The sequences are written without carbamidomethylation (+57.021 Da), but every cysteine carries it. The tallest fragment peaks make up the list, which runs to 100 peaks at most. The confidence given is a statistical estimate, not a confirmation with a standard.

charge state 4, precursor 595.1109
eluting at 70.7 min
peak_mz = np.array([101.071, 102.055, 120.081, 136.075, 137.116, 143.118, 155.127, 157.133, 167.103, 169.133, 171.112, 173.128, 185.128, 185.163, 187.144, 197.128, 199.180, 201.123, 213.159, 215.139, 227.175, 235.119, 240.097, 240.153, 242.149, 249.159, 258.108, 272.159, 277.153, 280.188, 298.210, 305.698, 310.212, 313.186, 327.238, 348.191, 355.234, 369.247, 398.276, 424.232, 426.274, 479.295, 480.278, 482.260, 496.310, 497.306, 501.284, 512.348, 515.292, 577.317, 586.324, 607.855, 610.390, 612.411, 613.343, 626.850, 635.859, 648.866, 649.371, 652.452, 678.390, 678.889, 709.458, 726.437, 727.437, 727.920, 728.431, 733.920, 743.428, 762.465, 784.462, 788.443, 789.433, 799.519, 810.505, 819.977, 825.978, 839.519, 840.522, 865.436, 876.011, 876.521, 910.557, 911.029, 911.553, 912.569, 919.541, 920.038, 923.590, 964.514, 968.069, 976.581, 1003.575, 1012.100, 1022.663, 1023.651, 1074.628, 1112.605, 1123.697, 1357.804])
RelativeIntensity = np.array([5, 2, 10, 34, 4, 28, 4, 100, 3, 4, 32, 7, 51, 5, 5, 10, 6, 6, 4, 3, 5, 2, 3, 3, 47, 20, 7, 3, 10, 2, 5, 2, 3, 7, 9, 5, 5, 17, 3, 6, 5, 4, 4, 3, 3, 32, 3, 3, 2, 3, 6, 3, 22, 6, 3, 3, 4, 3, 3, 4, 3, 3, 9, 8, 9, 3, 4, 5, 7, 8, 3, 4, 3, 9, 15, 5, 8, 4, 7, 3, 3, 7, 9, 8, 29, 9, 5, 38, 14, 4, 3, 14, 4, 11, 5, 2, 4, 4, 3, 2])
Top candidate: ALGLAISLDR[+10.0083]PHTVLTVIQAIR[+10.0083] (99%)
Modified residues: a heavy SILAC label on R10 and a heavy SILAC label on R22
Formula: C94[13C]12H185N23[15N]8O29
Calculated monoisotopic mass: 2376.4120 Da
Error: +1.1 ppm
Backbone bonds with an ion: 18 of 21
Protein match: Transducin beta-like protein 3 (TBL3, Q12788)
Order not fixed by the main ion series: A1-L2, P11-H12, I21-R22
Peak labels: 101.071 = imm. Q, 143.118 = internal LG-CO, 157.133 = a2, 171.112 = internal LG, 173.128 = internal IS-CO, 185.128 = b2, 185.163 = internal VL-CO, 187.144 = internal LT-CO, 197.128 = internal LT-H2O, 201.123 = internal IS, 213.159 = internal VL, 215.139 = internal LT, 235.119 = internal PH, 242.149 = b3, 249.159 = y4²⁺, 272.159 = internal AIS, 298.210 = y2, 305.698 = y5²⁺, 313.186 = internal IQA, 327.238 = a4, 355.234 = b4, 369.247 = y3, 398.276 = a5, 426.274 = b5, 479.295 = y4-H2O, 480.278 = y4-NH3, 482.260 = internal SLDR[+10.0083], 497.306 = y4, 610.390 = y5, 678.390 = b13²⁺, 678.889 = b13²⁺ isotope, 709.458 = y6, 727.920 = b14²⁺, 762.465 = y13²⁺, 784.462 = b15²⁺, 810.505 = y7, 819.977 = y14²⁺, 825.978 = b16-H2O²⁺, 876.011 = b17-NH3²⁺, 876.521 = y15²⁺, 911.029 = y16-H2O²⁺, 920.038 = y16²⁺, 923.590 = y8, 968.069 = y17-NH3²⁺, 976.581 = y17²⁺, 1003.575 = b10-NH3, 1012.100 = y18²⁺, 1022.663 = y9, 1123.697 = y10, 1357.804 = y12

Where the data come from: Material from Homo sapiens was analysed. The sample: strain: HEK293T; material: nuclear extract pull-down; extract: mononucleosome pull-down, in-gel digest; bait: H2AK119ub1 mononucleosome and unmodified H2A mononucleosome mixed. Protease for the digest: trypsin. Run on Q Exactive, fragmented with HCD.